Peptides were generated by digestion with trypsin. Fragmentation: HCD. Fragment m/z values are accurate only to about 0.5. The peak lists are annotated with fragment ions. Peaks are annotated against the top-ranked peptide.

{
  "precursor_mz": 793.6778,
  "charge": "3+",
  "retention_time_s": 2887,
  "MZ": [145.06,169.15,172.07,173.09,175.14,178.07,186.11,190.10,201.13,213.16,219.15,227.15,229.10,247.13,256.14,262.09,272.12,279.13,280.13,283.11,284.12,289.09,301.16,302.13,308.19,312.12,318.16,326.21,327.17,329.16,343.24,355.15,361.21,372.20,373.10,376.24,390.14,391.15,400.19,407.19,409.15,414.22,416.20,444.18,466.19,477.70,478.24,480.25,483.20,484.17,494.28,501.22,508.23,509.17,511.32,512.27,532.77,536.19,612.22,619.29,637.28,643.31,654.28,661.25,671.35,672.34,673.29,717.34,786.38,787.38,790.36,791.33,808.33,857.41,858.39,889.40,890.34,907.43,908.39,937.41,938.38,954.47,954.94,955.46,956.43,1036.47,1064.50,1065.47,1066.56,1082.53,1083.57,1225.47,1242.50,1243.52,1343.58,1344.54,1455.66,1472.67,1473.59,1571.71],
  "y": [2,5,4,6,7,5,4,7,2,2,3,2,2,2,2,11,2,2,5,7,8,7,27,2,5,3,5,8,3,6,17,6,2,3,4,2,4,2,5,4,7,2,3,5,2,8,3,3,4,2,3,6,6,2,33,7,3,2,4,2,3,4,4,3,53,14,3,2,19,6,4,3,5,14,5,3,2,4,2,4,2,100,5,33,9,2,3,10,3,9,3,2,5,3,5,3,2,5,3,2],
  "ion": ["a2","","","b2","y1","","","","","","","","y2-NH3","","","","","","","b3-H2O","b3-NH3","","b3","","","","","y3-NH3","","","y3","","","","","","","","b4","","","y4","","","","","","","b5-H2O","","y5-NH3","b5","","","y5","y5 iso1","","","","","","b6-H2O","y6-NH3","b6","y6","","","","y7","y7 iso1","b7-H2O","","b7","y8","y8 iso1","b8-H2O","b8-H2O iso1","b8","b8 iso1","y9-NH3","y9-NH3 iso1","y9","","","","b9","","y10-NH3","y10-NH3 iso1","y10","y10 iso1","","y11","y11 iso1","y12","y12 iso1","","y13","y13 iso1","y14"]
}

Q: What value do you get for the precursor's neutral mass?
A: 2378.012 Da = 3 × (m/z − 1.00728).

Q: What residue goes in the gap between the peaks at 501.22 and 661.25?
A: The match is cysteine (C) with carbamidomethylation: gap 160.03, residue mass 160.03.

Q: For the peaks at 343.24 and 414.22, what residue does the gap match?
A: Peak-to-peak difference 70.98; matches alanine (A), residue mass 71.04.

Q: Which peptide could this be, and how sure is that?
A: DGQVTC[+57.0215]FVETC[+57.0215]QPADC[+57.0215]PAPAR
Match confidence: 0.99

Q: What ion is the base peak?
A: The ion observed at m/z 954.47 is y9. It represents the last 9 residues (PADCPAPAR), charge 1+.

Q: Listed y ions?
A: y1, y3, y4, y5, y6, y7, y8, y9, y10, y11, y12, y13 and y14.

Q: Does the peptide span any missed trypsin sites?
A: No missed sites.

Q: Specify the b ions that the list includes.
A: b2, b3, b4, b5, b6, b7, b8 and b9.